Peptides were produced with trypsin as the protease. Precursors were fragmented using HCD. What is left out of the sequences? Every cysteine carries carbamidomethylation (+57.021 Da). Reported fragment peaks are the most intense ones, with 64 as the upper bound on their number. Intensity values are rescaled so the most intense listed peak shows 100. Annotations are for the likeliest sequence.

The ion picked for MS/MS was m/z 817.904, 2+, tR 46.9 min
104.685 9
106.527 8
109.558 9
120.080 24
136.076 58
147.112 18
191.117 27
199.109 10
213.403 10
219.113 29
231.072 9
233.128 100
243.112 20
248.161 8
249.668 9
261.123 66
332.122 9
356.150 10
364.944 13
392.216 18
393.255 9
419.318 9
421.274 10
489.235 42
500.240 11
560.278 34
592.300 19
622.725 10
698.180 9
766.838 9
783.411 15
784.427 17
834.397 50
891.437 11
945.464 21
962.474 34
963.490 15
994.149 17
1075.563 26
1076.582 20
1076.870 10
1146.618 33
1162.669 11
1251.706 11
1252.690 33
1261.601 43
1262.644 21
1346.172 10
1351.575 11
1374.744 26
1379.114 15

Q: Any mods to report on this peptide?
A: Yes, namely acetylation on the N-terminus.

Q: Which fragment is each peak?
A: 147.112 y1 +K, 392.216 y4 +ASS, 592.300 y6 +AE, 834.397 y8 +NQ, 1261.601 y12, 261.123 b2 +(+42.01)-AF, 489.235 b4 +LD, 560.278 b5 +A, 243.112 b2-18, 783.411 b7-18, 233.128 a2, 120.080 F immonium

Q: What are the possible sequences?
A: (+42.01)-AFLDALQNQAEASSK, probability 99%

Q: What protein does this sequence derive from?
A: Heat shock protein 75 kDa, mitochondrial (TRAP1, Q12931), residues 182 to 196.

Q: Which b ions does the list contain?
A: b2, b4 and b5.

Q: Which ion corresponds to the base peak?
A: m/z 233.128 is due to a2, that is, the first 2 residues (AF), charge 1+, minus CO.

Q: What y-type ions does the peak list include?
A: y1, y4, y6, y8 and y12.